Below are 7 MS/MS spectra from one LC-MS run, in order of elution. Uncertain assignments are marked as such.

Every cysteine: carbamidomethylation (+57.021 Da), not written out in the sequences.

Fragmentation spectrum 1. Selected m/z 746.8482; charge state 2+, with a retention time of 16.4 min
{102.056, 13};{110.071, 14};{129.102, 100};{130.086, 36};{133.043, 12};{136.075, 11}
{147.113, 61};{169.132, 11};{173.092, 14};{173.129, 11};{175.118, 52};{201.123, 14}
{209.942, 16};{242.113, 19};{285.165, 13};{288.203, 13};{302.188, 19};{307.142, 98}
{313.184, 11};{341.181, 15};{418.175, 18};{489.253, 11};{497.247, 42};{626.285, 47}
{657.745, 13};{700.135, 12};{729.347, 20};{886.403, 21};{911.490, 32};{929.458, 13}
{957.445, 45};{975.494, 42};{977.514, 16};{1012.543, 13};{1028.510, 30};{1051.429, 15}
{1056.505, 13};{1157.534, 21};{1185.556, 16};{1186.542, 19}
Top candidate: AGRPDEPYAVECK at M+1 (confidence 99%)
Mods: only the fixed ones
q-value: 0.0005
Protein: TNase-like domain-containing protein (PHATRDRAFT_50440, B7GE46)
Residues: 432-444
Taxon: Phaeodactylum tricornutum
Observed mass: 1491.682 Da (M+1 peak)
Peak annotations: y1-H2O (129.102), y2 (307.142), y1 (147.113), b6 (626.285), b9 (957.445), b5 (497.247), y1-NH3 (130.086), a10 (1028.510), b8 (886.403), y3-H2O (418.175), b11 (1185.556), immonium E (102.056), b3 (285.165), b10 (1056.505), immonium C(cam) (133.043), immonium Y (136.075)

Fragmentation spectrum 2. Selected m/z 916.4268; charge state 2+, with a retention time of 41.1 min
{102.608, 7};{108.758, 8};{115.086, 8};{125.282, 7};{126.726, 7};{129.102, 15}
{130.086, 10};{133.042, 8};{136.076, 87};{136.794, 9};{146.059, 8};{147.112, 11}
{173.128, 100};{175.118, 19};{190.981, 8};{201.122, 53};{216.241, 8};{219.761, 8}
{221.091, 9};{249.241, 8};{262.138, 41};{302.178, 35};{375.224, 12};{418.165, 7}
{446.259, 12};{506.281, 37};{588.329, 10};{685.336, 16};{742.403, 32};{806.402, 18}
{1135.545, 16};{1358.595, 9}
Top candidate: TVYGGGCTEVAM(+15.99)AAAIDK at M+2 (confidence 90%)
Mods: oxidation on M12
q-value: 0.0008
Protein: T-complex protein 1 subunit beta (PTTT1_LOCUS20718, A0A8J9S8C5)
Residues: 55-72
Taxon: Phaeodactylum tricornutum
Observed mass: 1830.839 Da (M+2 peak)
Peak annotations: a2 (173.128), immonium Y (136.076), b2 (201.122), y2 (262.138), y8-CH4SO (742.403), y8 (806.402), y11 (1135.545), y1-H2O (129.102), y4 (446.259), y3 (375.224), y1 (147.112), y1-NH3 (130.086), y6 (588.329), int YG (221.091), immonium C(cam) (133.042)

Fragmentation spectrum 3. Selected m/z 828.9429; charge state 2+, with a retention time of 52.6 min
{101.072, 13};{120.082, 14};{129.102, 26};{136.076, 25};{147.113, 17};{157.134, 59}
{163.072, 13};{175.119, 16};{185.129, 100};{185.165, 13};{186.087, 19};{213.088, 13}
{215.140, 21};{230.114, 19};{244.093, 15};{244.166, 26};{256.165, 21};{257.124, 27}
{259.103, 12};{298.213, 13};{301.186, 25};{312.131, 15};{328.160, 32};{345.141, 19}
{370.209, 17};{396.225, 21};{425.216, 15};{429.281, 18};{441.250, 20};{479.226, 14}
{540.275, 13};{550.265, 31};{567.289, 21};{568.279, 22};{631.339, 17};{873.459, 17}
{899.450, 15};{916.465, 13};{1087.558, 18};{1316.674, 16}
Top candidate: unknown
Observed mass: 1655.871 Da

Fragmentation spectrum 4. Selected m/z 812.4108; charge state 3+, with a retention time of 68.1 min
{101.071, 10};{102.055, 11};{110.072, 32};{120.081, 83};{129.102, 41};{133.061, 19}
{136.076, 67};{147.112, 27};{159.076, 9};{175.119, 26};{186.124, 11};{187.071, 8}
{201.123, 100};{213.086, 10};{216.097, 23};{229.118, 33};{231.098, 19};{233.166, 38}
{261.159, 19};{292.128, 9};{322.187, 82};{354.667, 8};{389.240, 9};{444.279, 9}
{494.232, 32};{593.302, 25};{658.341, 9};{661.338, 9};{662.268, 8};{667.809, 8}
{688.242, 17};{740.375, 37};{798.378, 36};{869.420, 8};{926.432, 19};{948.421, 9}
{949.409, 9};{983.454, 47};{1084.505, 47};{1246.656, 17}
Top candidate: GGGKPDSAQYQVSGVEAVDTVLEK at M+1 (confidence 60%) or none of these (confidence 40%)
Observed mass: 2434.211 Da (M+1 peak)
Peak annotations: immonium Y (136.076), y1-H2O (129.102), b9 (798.378), b6-H2O (494.232), y1 (147.112), y12 (1246.656), immonium E (102.055), immonium Q (101.071), y3 (389.240)

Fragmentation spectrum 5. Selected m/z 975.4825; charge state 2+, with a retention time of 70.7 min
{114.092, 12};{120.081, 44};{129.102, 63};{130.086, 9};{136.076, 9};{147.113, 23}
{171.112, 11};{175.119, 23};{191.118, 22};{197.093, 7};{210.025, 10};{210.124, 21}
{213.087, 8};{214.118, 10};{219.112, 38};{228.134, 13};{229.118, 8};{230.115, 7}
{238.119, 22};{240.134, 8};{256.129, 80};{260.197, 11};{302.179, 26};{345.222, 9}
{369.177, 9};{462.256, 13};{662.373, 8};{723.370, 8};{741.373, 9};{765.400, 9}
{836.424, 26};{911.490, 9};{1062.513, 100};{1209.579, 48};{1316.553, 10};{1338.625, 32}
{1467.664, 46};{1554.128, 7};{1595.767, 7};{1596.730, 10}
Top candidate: (+42.01)-VNVKEEFPEASFGEVAR (confidence 70%) or none of these (confidence 30%)
Observed mass: 1948.950 Da
Peak annotations: y10 (1062.513), b2 (256.129), y11 (1209.579), y13 (1467.664), immonium F (120.081), y12 (1338.625), y8 (836.424), y1 (175.119), b2-H2O (238.119), a2 (228.134), a1 (114.092), int VA (171.112), int NV (214.118), b6 (741.373), y3 (345.222), int EV (229.118), b6-H2O (723.370), y14 (1595.767)

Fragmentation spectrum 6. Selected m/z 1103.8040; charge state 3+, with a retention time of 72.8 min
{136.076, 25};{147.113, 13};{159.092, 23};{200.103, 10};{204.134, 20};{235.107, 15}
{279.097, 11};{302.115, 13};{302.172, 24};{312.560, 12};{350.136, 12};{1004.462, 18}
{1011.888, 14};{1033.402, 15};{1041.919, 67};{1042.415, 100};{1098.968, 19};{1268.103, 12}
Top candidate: AYDWETFQAIPGCETGTCTDVREEGDDGK at M+2 (confidence 60%) or none of these (confidence 40%)
Observed mass: 3308.390 Da (M+2 peak)
Peak annotations: y19++ M+1 (1042.415), y19++ (1041.919), immonium Y (136.076), immonium W (159.092), y2 (204.134), y9 (1004.462), y19-NH3++ (1033.402), b2 (235.107), y1 (147.113), y6-NH3++ (302.115), b3 (350.136), int YD (279.097), int QA (200.103)

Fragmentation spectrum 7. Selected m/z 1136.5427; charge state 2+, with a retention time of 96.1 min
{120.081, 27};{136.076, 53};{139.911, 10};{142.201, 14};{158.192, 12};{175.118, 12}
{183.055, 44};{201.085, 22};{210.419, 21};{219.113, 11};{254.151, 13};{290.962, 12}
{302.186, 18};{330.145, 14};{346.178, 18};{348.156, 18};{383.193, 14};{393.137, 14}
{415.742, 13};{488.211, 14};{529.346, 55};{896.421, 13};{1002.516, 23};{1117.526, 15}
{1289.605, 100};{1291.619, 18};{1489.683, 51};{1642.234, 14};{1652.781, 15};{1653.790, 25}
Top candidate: EAFASLYSLGDDASAEDLAAVR at M+1 (confidence 90%)
Mods: none
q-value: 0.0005
Protein: glutathione synthase (PTTT1_LOCUS43518, A0A8J9SDX4)
Residues: 175-196
Taxon: Phaeodactylum tricornutum
Observed mass: 2271.071 Da (M+1 peak)
Peak annotations: y13 (1289.605), y5 (529.346), immonium Y (136.076), immonium F (120.081), y16 M+1 (1653.790), y10 (1002.516), b2 (201.085), b3 (348.156), y16 (1652.781), y11 (1117.526), b3-H2O (330.145), b5-H2O (488.211), y1 (175.118), int AF (219.113)

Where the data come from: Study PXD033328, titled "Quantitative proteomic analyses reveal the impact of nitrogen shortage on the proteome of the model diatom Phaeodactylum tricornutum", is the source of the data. Sample species: Phaeodactylum tricornutum. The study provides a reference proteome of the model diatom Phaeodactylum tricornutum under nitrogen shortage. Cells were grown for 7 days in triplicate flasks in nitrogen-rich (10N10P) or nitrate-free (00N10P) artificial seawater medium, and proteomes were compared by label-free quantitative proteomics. Sample conditions: strain: Pt1 CCMP2561; material: cells; time: 7 days. Enzyme used for proteolysis: trypsin. Tandem mass spectra were obtained on Q Exactive HF by means of HCD fragmentation.